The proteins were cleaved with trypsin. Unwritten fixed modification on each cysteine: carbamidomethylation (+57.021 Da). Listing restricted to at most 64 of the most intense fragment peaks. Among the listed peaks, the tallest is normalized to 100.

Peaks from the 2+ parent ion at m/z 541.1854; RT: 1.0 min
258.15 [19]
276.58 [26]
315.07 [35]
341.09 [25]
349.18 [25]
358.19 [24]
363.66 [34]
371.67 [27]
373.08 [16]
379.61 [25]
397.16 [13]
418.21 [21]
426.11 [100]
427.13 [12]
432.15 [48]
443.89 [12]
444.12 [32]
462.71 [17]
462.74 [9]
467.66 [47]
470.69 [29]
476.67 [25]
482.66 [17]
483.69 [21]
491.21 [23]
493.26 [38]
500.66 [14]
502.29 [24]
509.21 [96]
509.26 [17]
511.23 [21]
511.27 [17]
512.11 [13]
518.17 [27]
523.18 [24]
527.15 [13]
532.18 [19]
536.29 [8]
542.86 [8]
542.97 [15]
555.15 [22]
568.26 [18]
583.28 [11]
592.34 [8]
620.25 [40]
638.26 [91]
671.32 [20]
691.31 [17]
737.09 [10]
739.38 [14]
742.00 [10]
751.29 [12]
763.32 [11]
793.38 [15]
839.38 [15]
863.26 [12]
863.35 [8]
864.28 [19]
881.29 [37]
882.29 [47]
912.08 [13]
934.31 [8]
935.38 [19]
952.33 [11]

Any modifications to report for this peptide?
Yes, namely phosphorylation on Y3.

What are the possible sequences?
EAY[Phospho]ECSSR (almost certain)

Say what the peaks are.
y3+: 349.18
y4+: 509.21
y5+: 638.26
y6+: 881.29
y7+: 952.33
y7++: 476.67
b3+: 444.12
y4-H2O+: 491.21
y5-H2O+: 620.25
y6-H2O++: 432.15
y7-H2O+: 934.31
y7-H2O++: 467.66
b3-H2O+: 426.11
b4-H2O+: 555.15
precursor-H2O++: 532.18
AY[Phospho] internal: 315.07

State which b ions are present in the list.
b3.

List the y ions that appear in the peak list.
y3, y4, y5, y6 and y7.

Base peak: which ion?
The ion observed at m/z 426.11 is b3-H2O+. It represents the first 3 residues (EAY), charge 1+ after loss of water.

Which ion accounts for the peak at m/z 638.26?
The annotation at m/z 638.26 is y5+, which stands for the last 5 residues (ECSSR), charge 1+.